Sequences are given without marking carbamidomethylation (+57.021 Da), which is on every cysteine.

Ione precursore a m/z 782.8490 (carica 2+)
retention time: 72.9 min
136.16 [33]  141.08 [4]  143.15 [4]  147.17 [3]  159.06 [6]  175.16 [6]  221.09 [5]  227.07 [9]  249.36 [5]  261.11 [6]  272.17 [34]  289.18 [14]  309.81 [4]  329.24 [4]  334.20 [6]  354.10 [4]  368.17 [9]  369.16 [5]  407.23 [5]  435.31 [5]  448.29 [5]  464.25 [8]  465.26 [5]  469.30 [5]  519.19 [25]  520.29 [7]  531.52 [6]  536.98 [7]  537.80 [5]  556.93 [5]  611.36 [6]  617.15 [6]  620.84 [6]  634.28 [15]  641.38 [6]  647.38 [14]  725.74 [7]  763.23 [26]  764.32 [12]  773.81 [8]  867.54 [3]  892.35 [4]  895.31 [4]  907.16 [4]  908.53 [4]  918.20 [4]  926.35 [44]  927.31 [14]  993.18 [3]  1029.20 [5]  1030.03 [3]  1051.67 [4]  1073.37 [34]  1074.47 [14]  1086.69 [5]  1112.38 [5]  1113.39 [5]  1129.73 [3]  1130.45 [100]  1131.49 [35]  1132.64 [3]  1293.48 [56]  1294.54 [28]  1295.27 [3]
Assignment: TGIYGFYEDTENR, confident
Molecular formula: C69H97N17O25
Error: -0.5 ppm
Cleavages seen: 10 of 12
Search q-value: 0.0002
Source protein: Serpin H1b isoform X1 (serpinh1b, A0AC58HA26)
Neutral mass: 1563.683 Da
Order taken from the database: T1-G2, T10-E11
What each peak is:
y9: 1130.45
y10: 1293.48
y7: 926.35
y9 isotope: 1131.49
b3: 272.17
y8: 1073.37
imm(Y): 136.16
y10 isotope: 1294.54
y6: 763.23
y4: 519.19
y5: 634.28
y8 isotope: 1074.47
y7 isotope: 927.31
y2: 289.18
y10++: 647.38
y6 isotope: 764.32
precursor-H2O++: 773.81
a5: 464.25
y4 isotope: 520.29
a6: 611.36
y1: 175.16
y5-NH3: 617.15
b2: 159.06
a4: 407.23
y9-NH3: 1113.39
b4: 435.31
y9-H2O: 1112.38
b2-H2O: 141.08

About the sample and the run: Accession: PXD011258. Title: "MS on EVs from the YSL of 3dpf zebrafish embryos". Sampled organism(s): Danio rerio. Sample conditions: material: extracellular vesicles. Protease: trypsin. Instrument: LTQ Orbitrap (fragmentation by HCD). Low-resolution MS/MS; allow 0.5 m/z on fragment masses.